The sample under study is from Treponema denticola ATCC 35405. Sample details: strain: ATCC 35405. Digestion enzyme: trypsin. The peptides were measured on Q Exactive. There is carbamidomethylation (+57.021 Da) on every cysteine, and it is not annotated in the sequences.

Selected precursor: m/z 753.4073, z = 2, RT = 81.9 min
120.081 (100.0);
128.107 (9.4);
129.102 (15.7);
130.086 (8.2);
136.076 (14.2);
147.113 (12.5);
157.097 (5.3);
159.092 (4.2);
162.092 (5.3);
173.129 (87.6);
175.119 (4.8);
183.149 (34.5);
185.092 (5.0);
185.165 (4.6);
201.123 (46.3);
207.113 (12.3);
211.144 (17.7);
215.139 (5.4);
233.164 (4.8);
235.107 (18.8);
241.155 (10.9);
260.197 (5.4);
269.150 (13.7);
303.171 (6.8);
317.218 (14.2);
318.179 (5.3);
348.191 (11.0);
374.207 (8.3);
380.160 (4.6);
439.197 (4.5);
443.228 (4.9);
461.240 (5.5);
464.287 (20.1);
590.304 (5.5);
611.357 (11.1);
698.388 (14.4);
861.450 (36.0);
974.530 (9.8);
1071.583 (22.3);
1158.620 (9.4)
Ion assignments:
y1 +K: 147.113
y2 +L: 260.197
y3 +G: 317.218
y4 +F: 464.287
y5 +F: 611.357
y6 +S: 698.388
y7 +Y: 861.450
y8 +I: 974.530
y9 +P: 1071.583
y10 +S: 1158.620
b2 +SL: 201.123
b3 +F: 348.191
y1-H2O: 129.102
y1-NH3: 130.086
a2: 173.129
int. SP-CO: 157.097
int. PI-CO: 183.149
int. SP: 185.092
int. FS-CO: 207.113
int. PI: 211.144
int. FS: 235.107
int. FGL: 318.179
int. PIY: 374.207
int. SFFG: 439.197
int. SPIY: 461.240
imm F: 120.081
imm Y: 136.076
Hits:
- SLFSPIYSFFGLK - 0.99
PTMs: none
Mass error: +2.3 ppm
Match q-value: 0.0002
Protein: Flagellar protein FlbB (TDE_1334, Q73N22)
Residues: 46-58
Observed mass: 1504.800 Da